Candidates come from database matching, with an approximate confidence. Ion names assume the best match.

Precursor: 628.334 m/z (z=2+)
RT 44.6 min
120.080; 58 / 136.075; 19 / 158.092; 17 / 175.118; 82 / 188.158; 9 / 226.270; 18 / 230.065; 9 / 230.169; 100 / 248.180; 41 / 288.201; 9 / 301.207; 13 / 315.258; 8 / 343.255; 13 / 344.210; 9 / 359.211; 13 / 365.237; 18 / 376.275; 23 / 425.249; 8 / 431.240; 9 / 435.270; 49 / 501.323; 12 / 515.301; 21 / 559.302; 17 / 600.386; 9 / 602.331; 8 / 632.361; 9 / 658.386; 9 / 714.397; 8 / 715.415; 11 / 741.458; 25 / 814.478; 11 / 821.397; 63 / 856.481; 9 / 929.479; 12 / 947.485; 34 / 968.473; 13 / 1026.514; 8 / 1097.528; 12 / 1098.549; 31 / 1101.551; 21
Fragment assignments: y1 = 175.118, y2 = 288.201, y3 = 435.270, b1 = 344.210, b2 = 431.240, b3 = 559.302, b5 = 821.397, b6 = 968.473, y1-NH3 = 158.092, Imm-F = 120.080, cleaved tag = 230.169
Call: (tmt)-NSQFDFLR
Probability: 99%
Modified residues: a TMT 6/10/11-plex tag on the N-terminus; Elemental formula: C54[13C]4H87N14[15N]O16; Intensity explained: 49%; Bond coverage: 6 of 7; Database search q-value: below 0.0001; Precursor neutral mass: 1254.653 Da

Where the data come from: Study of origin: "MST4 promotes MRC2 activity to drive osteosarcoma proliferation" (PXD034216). The sample was obtained from Homo sapiens. Sample details: strain: SaOS-2; material: osteosarcoma cells; tmt mix: MST4 overexpression and empty vector control, three replicates each. Digest: trypsin. Precursors were fragmented using HCD; instrument: Orbitrap Fusion.